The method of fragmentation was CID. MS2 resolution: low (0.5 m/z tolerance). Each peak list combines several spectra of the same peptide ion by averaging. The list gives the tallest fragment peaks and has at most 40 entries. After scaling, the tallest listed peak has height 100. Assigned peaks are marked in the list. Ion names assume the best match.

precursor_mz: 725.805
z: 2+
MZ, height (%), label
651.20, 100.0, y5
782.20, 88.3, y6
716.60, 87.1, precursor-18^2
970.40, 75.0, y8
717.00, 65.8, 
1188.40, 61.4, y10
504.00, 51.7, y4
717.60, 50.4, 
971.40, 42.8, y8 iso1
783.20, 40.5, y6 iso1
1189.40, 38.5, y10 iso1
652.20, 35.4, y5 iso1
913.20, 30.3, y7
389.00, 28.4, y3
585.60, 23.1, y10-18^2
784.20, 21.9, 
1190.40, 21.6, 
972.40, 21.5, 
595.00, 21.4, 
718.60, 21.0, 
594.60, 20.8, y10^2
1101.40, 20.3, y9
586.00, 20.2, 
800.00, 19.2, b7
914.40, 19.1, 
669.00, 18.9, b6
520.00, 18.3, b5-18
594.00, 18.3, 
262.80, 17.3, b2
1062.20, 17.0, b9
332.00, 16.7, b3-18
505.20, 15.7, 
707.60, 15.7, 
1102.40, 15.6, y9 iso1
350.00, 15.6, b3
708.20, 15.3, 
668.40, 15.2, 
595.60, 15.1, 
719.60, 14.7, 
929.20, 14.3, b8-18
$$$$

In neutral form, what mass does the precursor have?
Applying (m/z − 1.00728) × 2 yields 1449.595 Da.

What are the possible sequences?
{"MMSMGMMFDTIR": "near certain"}

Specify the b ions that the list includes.
b2, b3, b6, b7 and b9.

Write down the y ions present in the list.
y3, y4, y5, y6, y7, y8, y9 and y10.

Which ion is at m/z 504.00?
m/z 504.00, ion y4, the last 4 residues (DTIR), charge 1+.

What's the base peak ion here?
For m/z 651.20, the assignment is y5: the last 5 residues (FDTIR), charge 1+.